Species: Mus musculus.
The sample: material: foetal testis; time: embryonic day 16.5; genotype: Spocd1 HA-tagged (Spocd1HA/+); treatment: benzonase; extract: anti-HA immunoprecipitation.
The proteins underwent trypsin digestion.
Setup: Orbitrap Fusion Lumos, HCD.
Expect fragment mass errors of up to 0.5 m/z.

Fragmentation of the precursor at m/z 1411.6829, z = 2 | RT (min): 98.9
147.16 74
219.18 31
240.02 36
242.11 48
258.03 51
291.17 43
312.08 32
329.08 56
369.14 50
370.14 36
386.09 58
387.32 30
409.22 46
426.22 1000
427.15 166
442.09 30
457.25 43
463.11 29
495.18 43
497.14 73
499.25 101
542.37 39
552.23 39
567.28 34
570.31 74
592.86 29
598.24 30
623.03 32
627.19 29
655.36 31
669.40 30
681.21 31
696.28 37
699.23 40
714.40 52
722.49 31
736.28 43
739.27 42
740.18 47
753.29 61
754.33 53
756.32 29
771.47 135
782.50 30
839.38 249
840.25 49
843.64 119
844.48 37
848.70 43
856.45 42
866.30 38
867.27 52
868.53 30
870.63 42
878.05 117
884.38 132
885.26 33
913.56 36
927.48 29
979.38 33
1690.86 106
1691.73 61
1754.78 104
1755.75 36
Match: LQQEAGSGILAPAGM[+15.9949]GLEEDGLQDPGPR
Confidence in the match: 99%
Alternative assignments: none found
Molecular formula: C118H192N34O44S
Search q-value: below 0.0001
Species: Mus musculus
Precursor neutral mass: 2821.351 Da
Fragment matches: 329.08 y3, 426.22 y4, 669.40 y6, 782.50 y7, 839.38 y8, 1754.78 y17, 878.05 y17 2+, 913.56 y18 2+, 242.11 b2, 499.25 b4, 570.31 b5, 627.19 b6, 714.40 b7, 771.47 b8, 884.38 b9, 312.08 y3-NH3, 409.22 y4-NH3, 552.23 b5-H2O, 696.28 b7-H2O, 753.29 b8-H2O, 867.27 b9-NH3, 542.37 a5, 856.45 a9, 427.15 y4 M+1, 840.25 y8 M+1, 885.26 b9 M+1, 1755.75 y17 M+1